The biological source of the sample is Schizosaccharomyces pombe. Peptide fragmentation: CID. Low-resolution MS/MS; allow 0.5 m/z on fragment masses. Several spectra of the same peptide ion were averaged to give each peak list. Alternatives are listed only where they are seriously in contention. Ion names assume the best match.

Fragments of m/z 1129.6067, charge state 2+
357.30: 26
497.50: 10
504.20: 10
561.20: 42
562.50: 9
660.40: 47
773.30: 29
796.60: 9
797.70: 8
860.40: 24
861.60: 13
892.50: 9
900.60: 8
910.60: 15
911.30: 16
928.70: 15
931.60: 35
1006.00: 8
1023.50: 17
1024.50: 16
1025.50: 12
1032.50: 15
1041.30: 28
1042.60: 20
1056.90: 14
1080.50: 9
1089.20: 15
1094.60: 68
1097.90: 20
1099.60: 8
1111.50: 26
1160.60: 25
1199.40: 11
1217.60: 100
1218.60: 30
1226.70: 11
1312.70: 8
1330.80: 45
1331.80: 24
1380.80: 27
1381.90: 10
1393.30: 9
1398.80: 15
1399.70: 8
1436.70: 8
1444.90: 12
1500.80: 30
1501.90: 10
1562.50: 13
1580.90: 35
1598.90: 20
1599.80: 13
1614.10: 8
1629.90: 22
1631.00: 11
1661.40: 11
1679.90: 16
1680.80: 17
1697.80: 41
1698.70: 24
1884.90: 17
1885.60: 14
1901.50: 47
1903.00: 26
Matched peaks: y3 = 357.30, y4 = 504.20, y5 = 561.20, y6 = 660.40, y7 = 773.30, y8 = 860.40, y9 = 931.60, y10 = 1032.50, y11 = 1160.60, y12 = 1217.60, y13 = 1330.80, y15 = 1500.80, y16 = 1629.90, b13 = 1226.70, b15 = 1398.80, b17 = 1598.90, b18 = 1697.80, y13-H2O = 1312.70, b10-H2O = 910.60, b10-NH3 = 911.30, b11-H2O = 1023.50, b12-H2O = 1080.50, b15-H2O = 1380.80, b17-H2O = 1580.90, b18-H2O = 1679.90, b20-NH3 = 1884.90, y8 M+1 = 861.60, y12 M+1 = 1218.60, y13 M+1 = 1331.80, b15-H2O M+1 = 1381.90, b15 M+1 = 1399.70, y15 M+1 = 1501.90, b17 M+1 = 1599.80, y16 M+1 = 1631.00, b18 M+1 = 1698.70
Rank 1: AGNSSLVEGILGQTASIVGM[Oxidation]PLK
Chance of being right: 0.99
PTMs: oxidation on M20
Theoretical neutral mass: 2257.1988 Da
Intensity explained: 64%
Bonds covered: 13 of 22
Source protein: Uncharacterized protein PYUK71.03c (SPAPYUK71.03c, Q9UT00)
Position in protein: 1163-1185